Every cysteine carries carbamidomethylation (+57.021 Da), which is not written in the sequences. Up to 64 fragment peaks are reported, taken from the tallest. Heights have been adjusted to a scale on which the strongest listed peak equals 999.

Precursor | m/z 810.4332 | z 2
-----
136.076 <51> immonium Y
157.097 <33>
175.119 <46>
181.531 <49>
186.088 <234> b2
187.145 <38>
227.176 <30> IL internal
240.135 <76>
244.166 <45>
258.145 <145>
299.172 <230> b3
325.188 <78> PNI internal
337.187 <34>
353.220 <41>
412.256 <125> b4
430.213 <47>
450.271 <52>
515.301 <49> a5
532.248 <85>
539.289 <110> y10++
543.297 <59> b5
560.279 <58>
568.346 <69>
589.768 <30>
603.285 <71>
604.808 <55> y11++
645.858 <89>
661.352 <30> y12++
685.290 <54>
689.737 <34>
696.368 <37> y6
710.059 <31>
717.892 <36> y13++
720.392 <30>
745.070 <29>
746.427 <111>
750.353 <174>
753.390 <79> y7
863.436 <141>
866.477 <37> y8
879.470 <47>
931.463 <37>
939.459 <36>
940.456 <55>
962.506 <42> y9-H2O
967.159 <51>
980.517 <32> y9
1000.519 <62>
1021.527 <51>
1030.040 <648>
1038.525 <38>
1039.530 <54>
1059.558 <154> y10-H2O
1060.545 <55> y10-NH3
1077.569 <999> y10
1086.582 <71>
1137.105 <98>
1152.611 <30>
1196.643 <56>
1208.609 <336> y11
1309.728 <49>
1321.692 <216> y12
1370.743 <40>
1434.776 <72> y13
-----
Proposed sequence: GQILMPNIGYGSNKK - 99%
Mods: none | Formula: C71H118N20O21S | Theoretical neutral mass: 1618.8501 Da | Mass error: +1.1 ppm | Intensity explained: 51% | Backbone bonds with an ion: 8 of 14 | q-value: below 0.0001 | Taxon: Homo sapiens | Measured neutral mass: 1618.852 Da | Stretches of unproven order: G1-Q2, Y10-K15

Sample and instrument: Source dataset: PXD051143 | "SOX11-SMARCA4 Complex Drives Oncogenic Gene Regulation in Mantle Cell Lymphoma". organism=Homo sapiens. Recorded for this sample: strain: JVM2; material: nuclear protein extract; genotype: BioID2-SOX11 fusion; treatment: doxycycline 0.1 ug/mL and biotin 50 uM; time: 24 h; extract: streptavidin pull-down of biotinylated proteins. The peptides result from digestion with trypsin. The peptide ions were fragmented by HCD; the mass spectrometer was Orbitrap Fusion Lumos.